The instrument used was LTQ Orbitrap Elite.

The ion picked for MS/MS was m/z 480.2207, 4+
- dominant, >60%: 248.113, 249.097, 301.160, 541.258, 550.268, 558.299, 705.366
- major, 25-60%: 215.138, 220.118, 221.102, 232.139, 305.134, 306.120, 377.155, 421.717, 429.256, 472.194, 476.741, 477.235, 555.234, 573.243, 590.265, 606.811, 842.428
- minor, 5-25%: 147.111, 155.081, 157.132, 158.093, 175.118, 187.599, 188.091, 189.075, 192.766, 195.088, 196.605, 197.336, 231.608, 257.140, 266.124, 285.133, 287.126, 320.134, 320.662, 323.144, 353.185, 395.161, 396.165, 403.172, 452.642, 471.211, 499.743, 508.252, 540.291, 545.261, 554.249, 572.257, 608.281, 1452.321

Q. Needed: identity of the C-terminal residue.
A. R, arginine.

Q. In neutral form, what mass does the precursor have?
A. Applying (m/z − 1.00728) × 4 yields 1916.854 Da.

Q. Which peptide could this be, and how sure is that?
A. QHGPSTLEQHFEKS(+79.97)GR
Conf.: 0.99

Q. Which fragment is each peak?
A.
ion	m/z
int(GP)	155.081
y1-NH3	158.093
y1	175.118
int(HG)	195.088
int(TL)	215.138
y2	232.139
b2-H2O	248.113
b2-NH3	249.097
int(HF-CO)	257.140
b2	266.124
int(HF)	285.133
y3-H3PO4	301.160
b3-H2O	305.134
b3-NH3	306.120
y5-NH3++	320.134
b3	323.144
y6-H3PO4++	353.185
int(EQH-H2O)	377.155
int(EQH)	395.161
b4-NH3	403.172
y7-H3PO4++	421.717
y4-H3PO4	429.256
y11+++	471.211
int(LEQH)	508.252
y9-H3PO4++	550.268
y5-H3PO4	558.299
b6-H2O	590.265
y10-H3PO4++	606.811
b6	608.281
y6-H3PO4	705.366
y7-H3PO4	842.428

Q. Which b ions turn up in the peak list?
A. b2, b3 and b6.

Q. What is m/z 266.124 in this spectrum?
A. The ion b2 gives the peak at m/z 266.124; it corresponds to the first 2 residues (QH), charge 1+.

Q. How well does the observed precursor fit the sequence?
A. The calculated m/z equals 480.2205; accordingly, the error equals +0.3 ppm.

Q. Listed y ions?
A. y1, y2 and y11.